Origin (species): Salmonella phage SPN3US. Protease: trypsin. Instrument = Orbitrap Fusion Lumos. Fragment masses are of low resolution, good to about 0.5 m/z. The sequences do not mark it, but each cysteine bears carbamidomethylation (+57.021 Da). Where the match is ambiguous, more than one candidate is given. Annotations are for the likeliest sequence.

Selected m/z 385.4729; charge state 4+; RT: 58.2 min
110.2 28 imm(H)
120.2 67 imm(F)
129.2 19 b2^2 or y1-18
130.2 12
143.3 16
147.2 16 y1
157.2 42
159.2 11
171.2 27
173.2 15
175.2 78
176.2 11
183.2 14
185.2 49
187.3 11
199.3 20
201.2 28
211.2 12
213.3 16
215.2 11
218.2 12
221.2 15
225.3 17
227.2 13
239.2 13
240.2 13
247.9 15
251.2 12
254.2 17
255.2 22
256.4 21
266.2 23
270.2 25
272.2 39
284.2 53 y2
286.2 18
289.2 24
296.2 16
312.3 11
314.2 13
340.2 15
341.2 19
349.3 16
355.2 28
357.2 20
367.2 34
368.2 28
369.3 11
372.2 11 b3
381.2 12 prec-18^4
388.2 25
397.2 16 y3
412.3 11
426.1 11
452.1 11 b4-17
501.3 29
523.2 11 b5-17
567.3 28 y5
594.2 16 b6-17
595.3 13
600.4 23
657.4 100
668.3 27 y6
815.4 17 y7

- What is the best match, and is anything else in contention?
  QKDPAAIFTGIIHK (near certain)

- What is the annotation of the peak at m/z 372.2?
  For m/z 372.2, the assignment is b3: the first 3 residues (QKD), charge 1+.

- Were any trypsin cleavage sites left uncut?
  1 missed: after K2.

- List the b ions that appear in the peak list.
  b3.

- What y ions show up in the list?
  y1, y2, y3, y5, y6 and y7.